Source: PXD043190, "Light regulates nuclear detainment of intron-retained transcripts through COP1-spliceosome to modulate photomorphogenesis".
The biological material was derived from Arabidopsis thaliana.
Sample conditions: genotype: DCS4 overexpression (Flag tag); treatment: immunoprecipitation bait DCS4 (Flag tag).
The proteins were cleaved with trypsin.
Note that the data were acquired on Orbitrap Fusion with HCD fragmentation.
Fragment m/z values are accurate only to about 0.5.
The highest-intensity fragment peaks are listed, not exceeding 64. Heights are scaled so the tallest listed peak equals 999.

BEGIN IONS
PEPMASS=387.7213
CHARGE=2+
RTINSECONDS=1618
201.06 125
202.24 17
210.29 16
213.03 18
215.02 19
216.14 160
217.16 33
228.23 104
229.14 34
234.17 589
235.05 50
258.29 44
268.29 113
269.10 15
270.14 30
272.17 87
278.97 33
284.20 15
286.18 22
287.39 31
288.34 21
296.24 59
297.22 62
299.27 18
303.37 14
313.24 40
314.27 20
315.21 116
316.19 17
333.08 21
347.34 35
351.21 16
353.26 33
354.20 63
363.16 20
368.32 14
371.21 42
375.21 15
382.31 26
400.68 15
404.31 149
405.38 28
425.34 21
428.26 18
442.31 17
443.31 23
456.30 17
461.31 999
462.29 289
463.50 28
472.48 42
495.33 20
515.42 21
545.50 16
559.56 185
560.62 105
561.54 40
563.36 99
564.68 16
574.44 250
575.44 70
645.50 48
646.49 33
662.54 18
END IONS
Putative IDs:
* EAIGGISK (almost certain, 99%)
Mods: none; Formula: C33H59N9O12; Error: -0.3 ppm; Backbone bonds with an ion: 6 of 7; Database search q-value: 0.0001; Neutral mass: 773.428 Da; Residues whose order the peaks leave open: S7-K8
Ion assignments:
234.17	y2
347.34	y3
404.31	y4
461.31	y5
574.44	y6
645.50	y7
201.06	b2
371.21	b4
216.14	y2-H2O
443.31	y5-H2O
296.24	b3-H2O
353.26	b4-H2O
286.18	a3
405.38	y4 13C
462.29	y5 13C
575.44	y6 13C